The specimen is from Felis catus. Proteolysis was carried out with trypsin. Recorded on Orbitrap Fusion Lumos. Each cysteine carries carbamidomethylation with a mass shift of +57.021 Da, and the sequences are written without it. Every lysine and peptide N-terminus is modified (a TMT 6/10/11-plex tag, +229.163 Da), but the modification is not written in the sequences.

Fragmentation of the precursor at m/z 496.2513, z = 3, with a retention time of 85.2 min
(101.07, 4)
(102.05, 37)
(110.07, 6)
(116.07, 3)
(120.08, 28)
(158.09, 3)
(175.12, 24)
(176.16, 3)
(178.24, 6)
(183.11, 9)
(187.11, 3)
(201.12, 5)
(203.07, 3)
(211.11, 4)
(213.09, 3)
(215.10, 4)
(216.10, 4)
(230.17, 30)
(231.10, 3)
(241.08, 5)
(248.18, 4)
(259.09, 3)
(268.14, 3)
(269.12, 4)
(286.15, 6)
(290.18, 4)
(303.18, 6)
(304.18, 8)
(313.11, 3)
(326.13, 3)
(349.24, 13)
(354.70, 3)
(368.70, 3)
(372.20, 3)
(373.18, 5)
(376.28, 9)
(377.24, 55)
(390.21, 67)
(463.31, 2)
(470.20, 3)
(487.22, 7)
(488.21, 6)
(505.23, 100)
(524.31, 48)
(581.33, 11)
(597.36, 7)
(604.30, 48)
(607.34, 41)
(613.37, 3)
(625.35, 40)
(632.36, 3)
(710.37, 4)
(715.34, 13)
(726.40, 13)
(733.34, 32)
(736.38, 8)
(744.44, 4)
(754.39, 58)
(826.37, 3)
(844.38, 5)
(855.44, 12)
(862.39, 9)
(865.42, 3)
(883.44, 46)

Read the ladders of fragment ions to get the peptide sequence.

The neutral mass is 1485.732 Da for the 3+ precursor at m/z 496.2513.

The y series goes from the C-terminus, and its starting value is water plus a proton (19.018):
y1 175.12: +156.10 = R
y2 303.18: +128.06 = Q
y3 390.21: +87.03 = S
y4 505.23: +115.02 = D
y5 604.30: +99.07 = V
y6 733.34: +129.04 = E
y7 862.39: +129.05 = E
Going from the last y ion to the whole peptide (MH+): 624.35 = a gap, left open

The b series goes from the N-terminus, and its starting value is a proton (1.007):
b1 377.24: +376.23 = F with the terminal +229.16
b2 524.31: +147.07 = F
b3 625.35: +101.04 = T
b4 754.39: +129.04 = E
b5 883.44: +129.05 = E

We match the spectrum to FFTEEVDSQR, calculated mass 1485.730 Da.

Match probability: 99%
Labelled peaks:
* 101.07 = Q immonium
* 102.05 = E immonium
* 120.08 = F immonium
* 158.09 = y1-NH3
* 175.12 = y1
* 187.11 = int VD-CO
* 203.07 = int DS
* 213.09 = int TE-H2O
* 215.10 = int VD
* 216.10 = int SQ
* 230.17 = cleaved tag
* 231.10 = int TE
* 241.08 = int EE-H2O
* 259.09 = int EE
* 286.15 = y2-NH3
* 303.18 = y2
* 349.24 = a1
* 372.20 = y3-H2O
* 373.18 = y3-NH3
* 377.24 = b1
* 390.21 = y3
* 487.22 = y4-H2O
* 488.21 = y4-NH3
* 505.23 = y4
* 524.31 = b2
* 597.36 = a3
* 604.30 = y5
* 607.34 = b3-H2O
* 625.35 = b3
* 715.34 = y6-H2O
* 726.40 = a4
* 733.34 = y6
* 736.38 = b4-H2O
* 754.39 = b4
* 844.38 = y7-H2O
* 855.44 = a5
* 862.39 = y7
* 865.42 = b5-H2O
* 883.44 = b5